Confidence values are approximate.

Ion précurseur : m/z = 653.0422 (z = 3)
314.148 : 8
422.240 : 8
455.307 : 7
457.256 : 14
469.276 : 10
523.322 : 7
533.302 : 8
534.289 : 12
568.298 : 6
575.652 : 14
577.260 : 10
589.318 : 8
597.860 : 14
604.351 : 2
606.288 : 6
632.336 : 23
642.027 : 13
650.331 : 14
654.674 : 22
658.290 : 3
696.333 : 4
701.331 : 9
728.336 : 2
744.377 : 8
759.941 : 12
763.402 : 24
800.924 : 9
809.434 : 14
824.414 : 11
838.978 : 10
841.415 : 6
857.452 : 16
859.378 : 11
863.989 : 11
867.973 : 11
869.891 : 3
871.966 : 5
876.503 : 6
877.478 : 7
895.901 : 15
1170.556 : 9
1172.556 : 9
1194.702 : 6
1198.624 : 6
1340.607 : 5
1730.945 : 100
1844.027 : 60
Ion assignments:
| m/z | ion |
|---|---|
| 422.240 | y3 |
| 650.331 | y5 |
| 763.402 | y6 |
| 876.503 | y7 |
| 809.434 | y13²⁺ |
| 1730.945 | y14 |
| 1844.027 | y15 |
| 1194.702 | b10 |
| 597.860 | b10²⁺ |
| 800.924 | y13-NH3²⁺ |
| 857.452 | y14-NH3²⁺ |
| 759.941 | b13-NH3²⁺ |
| 469.276 | LNLQ internal |
Match: IILNLQKEELLNNFQK
P(correct): 0.90
Modified residues: none; Elemental formula: C89H149N23O26; Precursor mass error: +0.2 ppm; Bonds covered: 7 of 15; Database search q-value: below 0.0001; Protein match: Outer membrane protein TolC (SAMN05444388_104238, A0A1M5MND3); Residues whose order the peaks leave open: N4-E9, F14-K16

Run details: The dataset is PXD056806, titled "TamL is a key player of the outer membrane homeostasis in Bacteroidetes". The origin of the sample is Flavobacterium johnsoniae. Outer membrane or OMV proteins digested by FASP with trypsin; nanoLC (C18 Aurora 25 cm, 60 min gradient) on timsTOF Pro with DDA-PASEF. Experimental condition: medium: CYE medium. Protease for the digest: trypsin. Acquisition was done on timsTOF Pro.